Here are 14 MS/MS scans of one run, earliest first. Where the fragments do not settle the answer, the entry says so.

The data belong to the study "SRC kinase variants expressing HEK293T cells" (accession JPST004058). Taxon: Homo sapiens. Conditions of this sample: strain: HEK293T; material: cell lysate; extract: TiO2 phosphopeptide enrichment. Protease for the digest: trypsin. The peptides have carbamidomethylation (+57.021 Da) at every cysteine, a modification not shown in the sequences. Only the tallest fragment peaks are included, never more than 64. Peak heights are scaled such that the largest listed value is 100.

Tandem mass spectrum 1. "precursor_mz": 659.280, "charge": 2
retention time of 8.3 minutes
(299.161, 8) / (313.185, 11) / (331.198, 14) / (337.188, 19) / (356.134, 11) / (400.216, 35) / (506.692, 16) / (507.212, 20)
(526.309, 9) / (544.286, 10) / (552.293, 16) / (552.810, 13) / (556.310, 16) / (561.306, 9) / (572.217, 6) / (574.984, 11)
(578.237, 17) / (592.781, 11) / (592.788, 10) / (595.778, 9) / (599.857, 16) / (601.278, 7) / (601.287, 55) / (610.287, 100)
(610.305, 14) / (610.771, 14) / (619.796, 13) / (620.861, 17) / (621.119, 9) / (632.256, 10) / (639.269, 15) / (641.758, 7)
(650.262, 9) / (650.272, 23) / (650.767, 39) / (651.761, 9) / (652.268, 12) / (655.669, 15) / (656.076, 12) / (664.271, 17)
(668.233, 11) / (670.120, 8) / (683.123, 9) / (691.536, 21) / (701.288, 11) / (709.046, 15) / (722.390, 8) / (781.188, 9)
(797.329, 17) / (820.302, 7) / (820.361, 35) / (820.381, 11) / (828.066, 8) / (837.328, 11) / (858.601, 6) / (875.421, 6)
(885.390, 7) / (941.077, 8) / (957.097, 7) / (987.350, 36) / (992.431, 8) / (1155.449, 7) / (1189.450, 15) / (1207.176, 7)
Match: KTST[Phospho]PS[Phospho]PQPSK
Probability: 0.60
Other possibilities: KT[Phospho]STPS[Phospho]PQPSK (prob. 0.15); KTS[Phospho]TPS[Phospho]PQPSK (prob. 0.10)
The fragments leave the site open.
Observed mass: 1316.545 Da
Peaks accounted for under the best match:
- y3-H2O, 313.185
- y3, 331.198
- b4-H3PO4, 400.216
- y5, 556.310
- prec-H3PO4^2, 610.287
- prec-H2O^2, 650.272
- prec-NH3^2, 650.767
- b6-H3PO4, 664.271
- y7-H3PO4, 722.390
- y7, 820.361
- b8, 987.350
- y10, 1189.450

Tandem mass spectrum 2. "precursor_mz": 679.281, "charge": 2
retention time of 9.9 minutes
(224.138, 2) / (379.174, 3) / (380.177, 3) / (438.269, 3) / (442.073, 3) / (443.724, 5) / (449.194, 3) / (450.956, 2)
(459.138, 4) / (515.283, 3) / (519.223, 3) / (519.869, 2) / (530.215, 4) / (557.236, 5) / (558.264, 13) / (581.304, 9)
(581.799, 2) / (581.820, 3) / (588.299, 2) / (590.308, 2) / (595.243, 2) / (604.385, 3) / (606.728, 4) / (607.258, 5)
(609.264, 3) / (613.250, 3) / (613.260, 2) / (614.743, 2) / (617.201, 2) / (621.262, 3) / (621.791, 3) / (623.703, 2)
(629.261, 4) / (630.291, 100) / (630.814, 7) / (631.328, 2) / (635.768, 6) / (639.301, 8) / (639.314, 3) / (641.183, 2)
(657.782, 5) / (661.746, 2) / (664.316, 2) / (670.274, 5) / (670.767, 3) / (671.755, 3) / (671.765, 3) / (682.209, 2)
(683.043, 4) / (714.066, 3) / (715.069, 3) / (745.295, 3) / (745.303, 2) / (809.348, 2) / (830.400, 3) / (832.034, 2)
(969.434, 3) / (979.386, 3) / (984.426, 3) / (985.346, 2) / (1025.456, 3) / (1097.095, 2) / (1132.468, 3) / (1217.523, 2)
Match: SGPHS[Phospho]AKGS[Phospho]LEK
Probability: 0.99
Bond coverage: 5 of 11; Observed mass: 1356.547 Da; Residues the ladder does not order: P3-H4, S5-A6, G8-K12
Peaks accounted for:
- b4, 379.174
- internal GPHS[Phospho], 459.138
- y5-H3PO4, 515.283
- b6-H3PO4, 519.223
- b11-H3PO4^2, 557.236
- y10-H3PO4^2, 558.264
- y5-H2O, 595.243
- y10^2, 607.258
- y5, 613.260
- b6, 617.201
- prec-H3PO4^2, 630.291
- y11^2, 635.768
- prec-H2O^2, 670.274
- prec-NH3^2, 670.767
- b7, 745.303
- y8, 979.386
- b10-H3PO4, 984.426

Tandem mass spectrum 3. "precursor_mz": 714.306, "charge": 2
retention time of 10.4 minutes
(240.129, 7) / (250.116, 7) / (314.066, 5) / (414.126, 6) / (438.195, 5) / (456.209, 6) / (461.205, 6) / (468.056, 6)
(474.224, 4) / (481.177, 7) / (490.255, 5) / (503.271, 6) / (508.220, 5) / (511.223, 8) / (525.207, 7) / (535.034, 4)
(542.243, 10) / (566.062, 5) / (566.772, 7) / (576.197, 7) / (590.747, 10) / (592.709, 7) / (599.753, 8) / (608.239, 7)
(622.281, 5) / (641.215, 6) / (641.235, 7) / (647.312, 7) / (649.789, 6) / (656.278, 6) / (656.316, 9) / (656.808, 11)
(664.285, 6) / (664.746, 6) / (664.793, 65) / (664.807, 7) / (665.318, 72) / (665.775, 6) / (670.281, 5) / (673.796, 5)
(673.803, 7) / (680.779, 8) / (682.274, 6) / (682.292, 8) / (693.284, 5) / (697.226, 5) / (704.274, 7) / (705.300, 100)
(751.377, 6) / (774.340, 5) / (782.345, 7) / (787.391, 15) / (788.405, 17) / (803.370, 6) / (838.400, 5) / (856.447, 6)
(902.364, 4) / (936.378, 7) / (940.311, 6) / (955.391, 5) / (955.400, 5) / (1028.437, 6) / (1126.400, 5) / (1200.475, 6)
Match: ETDKS[Phospho]PTSTEPR
Probability: 0.90
Bond coverage: 3 of 11; Observed mass: 1426.597 Da; Residues the ladder does not order: T2-K4, P6-R12
Peaks accounted for:
- b4-H2O, 456.209
- b4, 474.224
- y10-NH3^2, 590.747
- b5, 641.215
- y11^2, 649.789
- prec-H3PO4^2, 665.318
- prec-H2O^2, 705.300
- y7, 787.391
- y8-H2O, 936.378

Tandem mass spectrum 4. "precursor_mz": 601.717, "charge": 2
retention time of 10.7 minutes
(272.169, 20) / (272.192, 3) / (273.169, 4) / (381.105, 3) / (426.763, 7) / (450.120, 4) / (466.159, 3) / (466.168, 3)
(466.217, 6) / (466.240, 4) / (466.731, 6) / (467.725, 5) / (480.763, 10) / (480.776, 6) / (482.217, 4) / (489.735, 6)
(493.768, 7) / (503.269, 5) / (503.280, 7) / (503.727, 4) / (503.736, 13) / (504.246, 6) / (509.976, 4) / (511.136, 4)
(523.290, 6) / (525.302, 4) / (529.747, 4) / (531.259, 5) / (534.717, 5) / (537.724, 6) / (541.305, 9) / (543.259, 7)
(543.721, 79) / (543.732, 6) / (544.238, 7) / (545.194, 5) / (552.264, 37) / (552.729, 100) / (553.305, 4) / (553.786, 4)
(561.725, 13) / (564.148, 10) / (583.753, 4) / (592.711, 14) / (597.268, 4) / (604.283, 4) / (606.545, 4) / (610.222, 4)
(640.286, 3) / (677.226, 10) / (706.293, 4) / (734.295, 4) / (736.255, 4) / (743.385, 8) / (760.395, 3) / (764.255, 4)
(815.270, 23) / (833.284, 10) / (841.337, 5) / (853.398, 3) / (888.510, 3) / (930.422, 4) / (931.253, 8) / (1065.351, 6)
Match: HGS[Phospho]SDISS[Phospho]PR
Probability: 0.85
Other possibilities: HGSS[Phospho]DISS[Phospho]PR (prob. 0.10)
The fragments leave the site open.
Bond coverage: 5 of 9; Observed mass: 1201.419 Da; Residues the ladder does not order: G2-S3, S4-I6, P9-R10
Peaks accounted for under the best match:
- y2, 272.169
- b5-H3PO4, 466.168
- y5-H3PO4, 541.305
- prec-H3PO4^2, 552.729
- prec-H2O^2, 592.711
- b6, 677.226
- a7, 736.255
- b7, 764.255
- b8-H3PO4, 833.284
- y7, 841.337
- b8, 931.253
- y9, 1065.351

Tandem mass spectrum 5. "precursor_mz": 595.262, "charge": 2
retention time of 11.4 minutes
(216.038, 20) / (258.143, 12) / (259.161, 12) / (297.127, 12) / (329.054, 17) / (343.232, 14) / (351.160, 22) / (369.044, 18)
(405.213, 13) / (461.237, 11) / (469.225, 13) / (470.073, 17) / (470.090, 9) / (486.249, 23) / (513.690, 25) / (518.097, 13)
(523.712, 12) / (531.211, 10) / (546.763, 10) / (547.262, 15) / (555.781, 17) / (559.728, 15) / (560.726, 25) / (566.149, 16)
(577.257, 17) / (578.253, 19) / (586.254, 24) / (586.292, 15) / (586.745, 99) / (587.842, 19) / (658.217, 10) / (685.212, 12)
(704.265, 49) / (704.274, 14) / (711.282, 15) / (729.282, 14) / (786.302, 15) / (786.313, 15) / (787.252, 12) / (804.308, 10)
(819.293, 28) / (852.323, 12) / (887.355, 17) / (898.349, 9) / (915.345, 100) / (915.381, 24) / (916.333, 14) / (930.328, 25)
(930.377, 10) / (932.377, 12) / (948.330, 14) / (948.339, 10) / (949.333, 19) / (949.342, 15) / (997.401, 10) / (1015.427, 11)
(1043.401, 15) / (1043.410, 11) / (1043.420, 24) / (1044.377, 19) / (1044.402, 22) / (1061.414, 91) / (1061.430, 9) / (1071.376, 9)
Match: KLEDY[Phospho]GEQK
Probability: 0.99
Bond coverage: 8 of 8; Observed mass: 1188.509 Da; Residues the ladder does not order: none
Peaks accounted for:
- y2-NH3, 258.143
- a3, 343.232
- y4, 461.237
- b4-NH3, 469.225
- b4, 486.249
- b8-NH3^2, 513.690
- y8^2, 531.211
- prec-H2O^2, 586.254
- prec-NH3^2, 586.745
- y5, 704.265
- b5-H2O, 711.282
- b5, 729.282
- b6, 786.302
- y6, 819.293
- a7, 887.355
- b7, 915.345
- y7-H2O, 930.328
- y7, 948.339
- b8, 1043.410
- y8-NH3, 1044.402
- y8, 1061.414

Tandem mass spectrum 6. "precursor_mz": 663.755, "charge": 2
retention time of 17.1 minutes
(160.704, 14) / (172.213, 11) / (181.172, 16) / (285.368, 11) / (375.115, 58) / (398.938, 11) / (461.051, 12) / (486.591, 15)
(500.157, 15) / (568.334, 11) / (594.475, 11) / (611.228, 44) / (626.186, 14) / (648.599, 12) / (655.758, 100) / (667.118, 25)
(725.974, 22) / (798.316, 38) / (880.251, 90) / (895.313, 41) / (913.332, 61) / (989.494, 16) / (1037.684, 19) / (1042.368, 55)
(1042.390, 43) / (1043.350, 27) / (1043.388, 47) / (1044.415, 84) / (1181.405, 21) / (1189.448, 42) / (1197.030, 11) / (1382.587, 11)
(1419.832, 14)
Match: HFEDTSYGY[Phospho]K
Probability: 0.65
Other possibilities: HFEDTSY[Phospho]GYK (prob. 0.20)
The fragments leave the site open.
Observed mass: 1325.495 Da
Peaks accounted for under the best match:
- y6, 798.316
- y7-H2O, 895.313
- y7, 913.332
- y8, 1042.368
- y9, 1189.448

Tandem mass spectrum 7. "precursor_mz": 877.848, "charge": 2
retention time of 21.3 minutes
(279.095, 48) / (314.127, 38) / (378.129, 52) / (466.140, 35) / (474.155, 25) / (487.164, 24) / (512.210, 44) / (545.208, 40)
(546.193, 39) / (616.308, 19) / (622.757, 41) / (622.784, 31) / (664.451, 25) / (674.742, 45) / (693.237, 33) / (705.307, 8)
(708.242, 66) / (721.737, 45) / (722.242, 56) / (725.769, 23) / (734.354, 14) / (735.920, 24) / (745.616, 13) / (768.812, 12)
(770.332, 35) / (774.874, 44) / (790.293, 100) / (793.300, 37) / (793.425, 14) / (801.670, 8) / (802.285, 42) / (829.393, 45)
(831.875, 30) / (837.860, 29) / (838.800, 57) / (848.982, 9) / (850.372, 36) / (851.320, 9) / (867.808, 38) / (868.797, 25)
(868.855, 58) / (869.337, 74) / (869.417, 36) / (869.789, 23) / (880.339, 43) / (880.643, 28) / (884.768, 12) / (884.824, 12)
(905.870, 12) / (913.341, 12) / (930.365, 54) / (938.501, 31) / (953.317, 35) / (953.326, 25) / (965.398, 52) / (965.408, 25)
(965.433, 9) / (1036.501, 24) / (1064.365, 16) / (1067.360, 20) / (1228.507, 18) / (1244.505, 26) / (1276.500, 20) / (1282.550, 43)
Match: MSYEPNKDPY[Phospho]GSMR
Probability: 0.85
Other possibilities: MSYEPNKDPYGS[Phospho]MR (prob. 0.05)
The fragments leave the site open.
Bond coverage: 5 of 13; Observed mass: 1753.681 Da; Residues the ladder does not order: M1-S2, Y3-E4, P5-K7, Y10-R14
Peaks accounted for under the best match:
- y10^2, 622.757
- y5, 693.237
- y12^2, 768.812
- y6, 790.293
- b7, 850.372
- prec-NH3^2, 869.337
- b8, 965.408
- y10, 1244.505

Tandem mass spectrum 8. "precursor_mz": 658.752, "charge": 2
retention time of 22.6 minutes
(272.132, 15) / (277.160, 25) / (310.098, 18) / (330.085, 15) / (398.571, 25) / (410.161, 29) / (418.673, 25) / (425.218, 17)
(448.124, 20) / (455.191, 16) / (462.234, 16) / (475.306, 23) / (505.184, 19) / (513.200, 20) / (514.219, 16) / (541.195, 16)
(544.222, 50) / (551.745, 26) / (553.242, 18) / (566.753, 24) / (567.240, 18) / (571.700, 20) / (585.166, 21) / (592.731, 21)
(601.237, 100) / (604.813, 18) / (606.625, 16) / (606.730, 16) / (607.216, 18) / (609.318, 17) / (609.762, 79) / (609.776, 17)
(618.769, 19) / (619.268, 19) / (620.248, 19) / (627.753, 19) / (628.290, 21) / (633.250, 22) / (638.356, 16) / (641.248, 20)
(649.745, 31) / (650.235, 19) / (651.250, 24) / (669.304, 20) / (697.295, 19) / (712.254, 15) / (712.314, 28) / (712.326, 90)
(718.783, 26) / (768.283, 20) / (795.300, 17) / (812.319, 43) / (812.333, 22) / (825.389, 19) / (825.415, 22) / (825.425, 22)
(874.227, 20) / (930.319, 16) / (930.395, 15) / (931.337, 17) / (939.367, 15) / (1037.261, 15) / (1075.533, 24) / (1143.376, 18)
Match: DRDYFDYS[Phospho]R
Probability: 0.60
Other possibilities: DRDYFDY[Phospho]SR (prob. 0.40)
The fragments leave the site open.
Observed mass: 1315.489 Da
Peaks accounted for under the best match:
- b2, 272.132
- y3, 505.184
- internal DYFD, 541.195
- b8^2, 571.700
- y8-NH3^2, 592.731
- y8^2, 601.237
- prec-H3PO4^2, 609.762
- prec-H2O^2, 649.745
- prec-NH3^2, 650.235
- y5-H3PO4, 669.304
- b5, 697.295
- b6-NH3, 795.300
- b6, 812.319

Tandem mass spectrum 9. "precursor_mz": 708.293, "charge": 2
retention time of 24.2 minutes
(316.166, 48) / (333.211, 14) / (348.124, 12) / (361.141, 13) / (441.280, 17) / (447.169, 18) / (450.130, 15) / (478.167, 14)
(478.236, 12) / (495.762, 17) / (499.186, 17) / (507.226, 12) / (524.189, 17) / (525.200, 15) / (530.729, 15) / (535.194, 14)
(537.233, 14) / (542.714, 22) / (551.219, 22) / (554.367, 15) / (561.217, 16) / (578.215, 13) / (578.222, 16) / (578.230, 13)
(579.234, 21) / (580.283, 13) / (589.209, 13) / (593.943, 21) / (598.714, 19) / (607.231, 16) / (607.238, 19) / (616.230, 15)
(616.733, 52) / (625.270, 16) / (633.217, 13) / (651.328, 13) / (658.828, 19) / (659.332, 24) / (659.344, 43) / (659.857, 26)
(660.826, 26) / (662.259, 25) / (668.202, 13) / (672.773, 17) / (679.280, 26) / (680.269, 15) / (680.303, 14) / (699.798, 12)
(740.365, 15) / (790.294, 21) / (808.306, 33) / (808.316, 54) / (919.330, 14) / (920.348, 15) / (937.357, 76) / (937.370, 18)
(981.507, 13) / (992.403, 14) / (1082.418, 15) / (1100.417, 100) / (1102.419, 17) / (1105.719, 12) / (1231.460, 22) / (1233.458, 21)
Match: AIMYEETTY[Phospho]SK
Probability: 0.99
Bond coverage: 7 of 10; Observed mass: 1414.571 Da; Residues the ladder does not order: T8-K11
Peaks accounted for:
- b3, 316.166
- y4, 578.222
- y9-H2O^2, 607.231
- y9^2, 616.230
- y10^2, 672.773
- y5, 679.280
- y6-H2O, 790.294
- y6, 808.316
- y7-H2O, 919.330
- y7, 937.357
- y8-H2O, 1082.418
- y8, 1100.417
- y9, 1231.460

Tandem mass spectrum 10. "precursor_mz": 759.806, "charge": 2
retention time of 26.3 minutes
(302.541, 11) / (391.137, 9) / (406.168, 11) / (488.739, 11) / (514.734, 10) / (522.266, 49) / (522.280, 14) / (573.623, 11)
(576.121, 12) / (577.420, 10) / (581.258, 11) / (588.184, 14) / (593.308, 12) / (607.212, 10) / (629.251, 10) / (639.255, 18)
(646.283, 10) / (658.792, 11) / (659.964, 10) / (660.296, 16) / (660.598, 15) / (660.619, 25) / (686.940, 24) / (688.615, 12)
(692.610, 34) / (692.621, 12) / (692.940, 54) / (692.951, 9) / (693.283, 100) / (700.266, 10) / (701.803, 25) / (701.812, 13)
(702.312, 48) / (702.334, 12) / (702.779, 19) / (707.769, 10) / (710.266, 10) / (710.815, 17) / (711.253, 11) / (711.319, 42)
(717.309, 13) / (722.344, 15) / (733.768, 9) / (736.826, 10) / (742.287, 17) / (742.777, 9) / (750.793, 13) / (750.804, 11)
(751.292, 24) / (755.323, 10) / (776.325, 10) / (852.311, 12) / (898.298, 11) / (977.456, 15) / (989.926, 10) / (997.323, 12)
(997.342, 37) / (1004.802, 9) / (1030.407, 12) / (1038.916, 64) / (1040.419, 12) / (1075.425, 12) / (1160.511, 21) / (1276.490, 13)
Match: NQGGSS[Phospho]WEAPYSR
Probability: 0.98
Bond coverage: 6 of 12; Observed mass: 1517.597 Da; Residues the ladder does not order: G3-S5, S6-W7, P10-R13
Peaks accounted for:
- y4, 522.266
- y5, 593.308
- y12^2, 702.779
- prec-H3PO4^2, 710.815
- y6, 722.344
- prec-H2O^2, 750.804
- prec-NH3^2, 751.292
- y8-H3PO4, 977.456
- b9, 997.342
- y8, 1075.425
- y11, 1276.490

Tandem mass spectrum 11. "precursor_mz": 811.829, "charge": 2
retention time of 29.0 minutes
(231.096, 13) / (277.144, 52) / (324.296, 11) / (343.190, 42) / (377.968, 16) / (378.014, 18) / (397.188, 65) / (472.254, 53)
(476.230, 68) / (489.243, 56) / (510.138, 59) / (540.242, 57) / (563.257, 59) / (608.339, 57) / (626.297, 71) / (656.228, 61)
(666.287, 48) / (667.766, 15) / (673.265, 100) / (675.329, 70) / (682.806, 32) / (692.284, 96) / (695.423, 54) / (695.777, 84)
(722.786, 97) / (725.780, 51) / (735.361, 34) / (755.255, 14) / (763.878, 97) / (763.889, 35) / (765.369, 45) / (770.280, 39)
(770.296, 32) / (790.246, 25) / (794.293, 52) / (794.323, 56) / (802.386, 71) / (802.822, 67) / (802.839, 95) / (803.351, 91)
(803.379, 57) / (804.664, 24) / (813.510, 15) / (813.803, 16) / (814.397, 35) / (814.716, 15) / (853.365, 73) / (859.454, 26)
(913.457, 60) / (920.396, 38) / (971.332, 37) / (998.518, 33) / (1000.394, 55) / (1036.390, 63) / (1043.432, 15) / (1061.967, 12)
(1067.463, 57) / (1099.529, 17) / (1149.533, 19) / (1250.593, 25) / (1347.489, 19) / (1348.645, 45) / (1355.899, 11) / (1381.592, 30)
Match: EY[Phospho]HFISTEEMTR
Probability: 0.90
Bond coverage: 4 of 11; Observed mass: 1621.643 Da; Residues the ladder does not order: E1-Y2, F4-I5, S6-M10, T11-R12
Peaks accounted for:
- b3, 510.138
- b5, 770.296
- prec-H2O^2, 802.822
- y7, 853.365
- y10, 1250.593
- b10, 1347.489

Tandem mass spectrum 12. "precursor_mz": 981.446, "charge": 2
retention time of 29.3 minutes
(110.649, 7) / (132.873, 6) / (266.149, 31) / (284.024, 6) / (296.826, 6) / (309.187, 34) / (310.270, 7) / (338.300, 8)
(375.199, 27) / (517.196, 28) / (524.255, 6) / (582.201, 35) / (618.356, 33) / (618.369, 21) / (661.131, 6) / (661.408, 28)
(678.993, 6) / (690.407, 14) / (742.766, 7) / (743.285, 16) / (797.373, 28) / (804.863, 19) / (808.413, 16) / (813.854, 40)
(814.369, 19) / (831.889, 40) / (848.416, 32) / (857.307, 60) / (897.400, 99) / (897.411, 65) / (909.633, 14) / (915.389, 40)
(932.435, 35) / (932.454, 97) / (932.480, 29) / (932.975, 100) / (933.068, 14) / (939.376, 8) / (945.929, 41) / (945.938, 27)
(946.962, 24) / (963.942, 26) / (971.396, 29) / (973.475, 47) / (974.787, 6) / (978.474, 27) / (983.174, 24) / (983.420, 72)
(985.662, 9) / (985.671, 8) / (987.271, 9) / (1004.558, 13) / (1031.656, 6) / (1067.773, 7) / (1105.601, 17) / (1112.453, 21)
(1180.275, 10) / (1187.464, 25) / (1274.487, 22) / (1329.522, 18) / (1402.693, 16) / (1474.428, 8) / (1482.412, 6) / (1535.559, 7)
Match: APPAPLAASEVTNSNS[Phospho]AER
Probability: 0.60
Other possibilities: APPAPLAASEVTNS[Phospho]NSAER (prob. 0.15); APPAPLAAS[Phospho]EVTNSNSAER (prob. 0.10); APPAPLAASEVT[Phospho]NSNSAER (prob. 0.05)
The fragments leave the site open.
Observed mass: 1960.877 Da
Peaks accounted for under the best match:
- b3, 266.149
- y3, 375.199
- b7, 618.356
- y6, 743.285
- y15-NH3^2, 804.863
- y17-H3PO4^2, 848.416
- y7, 857.307
- y17^2, 897.411
- prec-H3PO4^2, 932.454
- y18^2, 945.929
- b11, 1004.558
- b12, 1105.601
- b15-H2O, 1402.693

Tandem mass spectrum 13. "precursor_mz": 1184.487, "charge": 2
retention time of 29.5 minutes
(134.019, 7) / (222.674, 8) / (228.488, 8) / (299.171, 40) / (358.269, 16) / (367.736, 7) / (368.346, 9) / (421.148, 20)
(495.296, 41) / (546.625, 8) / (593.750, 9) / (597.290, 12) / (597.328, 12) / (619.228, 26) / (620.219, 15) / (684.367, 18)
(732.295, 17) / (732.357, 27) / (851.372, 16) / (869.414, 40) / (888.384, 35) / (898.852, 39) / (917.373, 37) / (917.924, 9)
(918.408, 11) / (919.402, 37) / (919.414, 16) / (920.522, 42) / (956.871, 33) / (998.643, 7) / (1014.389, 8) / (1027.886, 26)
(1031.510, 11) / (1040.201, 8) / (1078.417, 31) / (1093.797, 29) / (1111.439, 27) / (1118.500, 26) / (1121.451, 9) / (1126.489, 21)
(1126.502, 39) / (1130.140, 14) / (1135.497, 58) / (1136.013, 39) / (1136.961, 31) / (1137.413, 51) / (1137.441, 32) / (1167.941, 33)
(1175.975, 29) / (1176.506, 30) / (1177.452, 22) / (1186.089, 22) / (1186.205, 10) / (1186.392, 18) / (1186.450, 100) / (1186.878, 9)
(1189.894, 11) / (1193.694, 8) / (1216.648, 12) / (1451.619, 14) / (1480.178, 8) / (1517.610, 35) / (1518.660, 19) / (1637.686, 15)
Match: VLQAQGSS[Phospho]DPEEESVLY[Phospho]SNR
Probability: 0.70
Other possibilities: VLQAQGSS[Phospho]DPEEESVLYS[Phospho]NR (prob. 0.10); VLQAQGS[Phospho]SDPEEESVLY[Phospho]SNR (prob. 0.05)
The fragments leave the site open.
Observed mass: 2366.959 Da
Peaks accounted for under the best match:
- b6, 597.328
- y4, 619.228
- b7, 684.367
- y5, 732.295
- b8, 851.372
- y7, 918.408
- y17^2, 1014.389
- y18^2, 1078.417
- prec-H3PO4^2, 1135.497
- prec-NH3^2, 1175.975
- y9, 1176.506
- y12, 1517.610

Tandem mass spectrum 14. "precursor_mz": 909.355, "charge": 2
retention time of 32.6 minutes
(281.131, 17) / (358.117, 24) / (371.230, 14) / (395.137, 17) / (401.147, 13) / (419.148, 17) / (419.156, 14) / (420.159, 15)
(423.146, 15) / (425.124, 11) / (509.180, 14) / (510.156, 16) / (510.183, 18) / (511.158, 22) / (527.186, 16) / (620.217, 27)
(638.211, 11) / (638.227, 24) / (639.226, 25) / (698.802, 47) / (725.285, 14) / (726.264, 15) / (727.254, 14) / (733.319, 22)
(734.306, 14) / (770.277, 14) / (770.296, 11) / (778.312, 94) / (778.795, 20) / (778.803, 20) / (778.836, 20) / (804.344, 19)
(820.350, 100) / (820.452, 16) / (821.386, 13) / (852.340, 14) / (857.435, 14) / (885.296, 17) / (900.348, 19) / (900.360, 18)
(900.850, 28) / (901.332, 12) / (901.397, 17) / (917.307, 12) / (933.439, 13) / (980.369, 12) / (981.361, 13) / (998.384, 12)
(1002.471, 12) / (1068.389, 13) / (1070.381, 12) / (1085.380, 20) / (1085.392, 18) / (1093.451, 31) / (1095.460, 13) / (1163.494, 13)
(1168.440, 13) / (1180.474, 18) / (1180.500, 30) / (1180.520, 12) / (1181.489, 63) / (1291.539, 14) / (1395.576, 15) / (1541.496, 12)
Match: DFCSQSCLSTY[Phospho]ELK
Probability: 0.99
Bond coverage: 8 of 13; Observed mass: 1816.695 Da; Residues the ladder does not order: D1-F2, T10-K14
Peaks accounted for:
- y3-H2O, 371.230
- a3, 395.137
- b4, 510.156
- b5-H2O, 620.217
- b5, 638.227
- y5, 733.319
- y12^2, 778.312
- y6, 820.350
- b7, 885.296
- prec-H2O^2, 900.360
- prec-NH3^2, 900.850
- y7, 933.439
- b8-H2O, 980.369
- b8-NH3, 981.361
- b8, 998.384
- b9-NH3, 1068.389
- b9, 1085.392
- y8, 1093.451
- b10-H2O, 1168.440
- y9, 1180.500
- y10-NH3, 1291.539
- y11, 1395.576
- b12-NH3, 1541.496